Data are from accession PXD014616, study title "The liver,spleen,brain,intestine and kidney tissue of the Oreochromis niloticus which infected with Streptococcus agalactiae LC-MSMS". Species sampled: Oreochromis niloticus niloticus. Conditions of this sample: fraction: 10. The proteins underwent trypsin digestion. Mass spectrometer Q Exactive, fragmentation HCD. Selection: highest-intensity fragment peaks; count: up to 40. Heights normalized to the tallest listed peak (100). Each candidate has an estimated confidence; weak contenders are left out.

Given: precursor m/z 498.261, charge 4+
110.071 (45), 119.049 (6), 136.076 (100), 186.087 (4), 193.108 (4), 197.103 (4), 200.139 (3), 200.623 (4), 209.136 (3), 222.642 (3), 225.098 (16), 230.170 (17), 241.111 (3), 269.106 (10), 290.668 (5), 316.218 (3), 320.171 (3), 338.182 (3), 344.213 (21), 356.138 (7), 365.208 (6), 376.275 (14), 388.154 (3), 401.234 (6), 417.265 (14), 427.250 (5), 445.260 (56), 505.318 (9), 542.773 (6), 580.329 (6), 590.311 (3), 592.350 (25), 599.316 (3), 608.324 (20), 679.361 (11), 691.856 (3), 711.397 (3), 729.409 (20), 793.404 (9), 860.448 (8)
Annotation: 376.275 -> y1 | 505.318 -> y2 | 592.350 -> y3 | 729.409 -> y4 | 365.208 -> y4++ | 860.448 -> y5 | 542.773 -> y7++ | 599.316 -> y8++ | 691.856 -> y10++ | 344.213 -> b1 | 445.260 -> b2 | 608.324 -> b3 | 679.361 -> b4 | 793.404 -> b5 | 711.397 -> y4-H2O | 427.250 -> b2-H2O | 590.311 -> b3-H2O | 316.218 -> a1 | 417.265 -> a2 | 580.329 -> a3 | 186.087 -> internal-AN | 197.103 -> internal-SH-CO | 225.098 -> internal-SH | 241.111 -> internal-HM-CO | 269.106 -> internal-HM | 320.171 -> internal-LSH-H2O | 338.182 -> internal-LSH | 356.138 -> internal-SHM | 110.071 -> imm. H | 136.076 -> imm. Y | 230.170 -> cleaved tag
Proposed peptide: [+229.1629]-NTYANLSHMHSEK[+229.1629] (99%)
Molecular formula: C80[13C]8H138N22[15N]2O26S; Theoretical neutral mass: 1989.0144 Da; Explained intensity: 92%; Backbone bonds with an ion: 11 of 12; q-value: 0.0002; Protein match: Hemoglobin subunit epsilon 1 (HBE1, A0A669DNM1); Protein positions: 84-96; Observed mass: 1989.015 Da; Order not shown by the fragments: S7-H8